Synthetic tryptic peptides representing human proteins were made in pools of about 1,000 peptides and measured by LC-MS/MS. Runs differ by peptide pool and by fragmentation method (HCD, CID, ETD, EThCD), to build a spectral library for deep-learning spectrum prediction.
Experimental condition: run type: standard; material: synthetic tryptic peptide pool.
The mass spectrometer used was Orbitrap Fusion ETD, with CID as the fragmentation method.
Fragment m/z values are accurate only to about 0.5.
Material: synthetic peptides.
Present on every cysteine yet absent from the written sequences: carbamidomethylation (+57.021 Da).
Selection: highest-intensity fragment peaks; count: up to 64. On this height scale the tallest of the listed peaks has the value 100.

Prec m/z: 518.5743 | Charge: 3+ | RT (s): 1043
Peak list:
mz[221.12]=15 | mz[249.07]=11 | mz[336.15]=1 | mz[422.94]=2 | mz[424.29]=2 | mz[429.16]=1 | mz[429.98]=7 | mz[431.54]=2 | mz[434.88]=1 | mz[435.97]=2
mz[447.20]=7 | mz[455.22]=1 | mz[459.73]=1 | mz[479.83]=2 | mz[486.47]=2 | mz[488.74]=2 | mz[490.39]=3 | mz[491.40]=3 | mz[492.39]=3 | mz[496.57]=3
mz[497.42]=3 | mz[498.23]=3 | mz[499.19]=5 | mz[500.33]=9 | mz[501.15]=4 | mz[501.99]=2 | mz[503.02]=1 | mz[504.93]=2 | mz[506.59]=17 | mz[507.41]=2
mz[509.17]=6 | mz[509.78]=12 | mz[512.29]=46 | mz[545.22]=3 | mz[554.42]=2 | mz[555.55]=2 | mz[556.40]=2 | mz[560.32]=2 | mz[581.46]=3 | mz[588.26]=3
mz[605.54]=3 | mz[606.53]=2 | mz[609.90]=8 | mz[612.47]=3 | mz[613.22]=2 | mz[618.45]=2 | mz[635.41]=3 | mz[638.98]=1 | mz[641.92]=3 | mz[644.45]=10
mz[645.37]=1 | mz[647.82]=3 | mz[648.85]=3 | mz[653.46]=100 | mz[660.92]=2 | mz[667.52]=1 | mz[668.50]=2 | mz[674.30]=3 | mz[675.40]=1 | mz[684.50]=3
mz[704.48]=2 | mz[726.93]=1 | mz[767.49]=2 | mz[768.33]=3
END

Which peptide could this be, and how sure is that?
TFSGGQNSTNLPHGH
Estimated probability: 99%
Close rivals: none in contention

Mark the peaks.
221.12 -> a2, 249.07 -> b2, 447.20 -> y4, 581.46 -> y11++, 609.90 -> y12++, 644.45 -> y13-H2O++, 653.46 -> y13++

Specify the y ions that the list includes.
y4, y11, y12 and y13.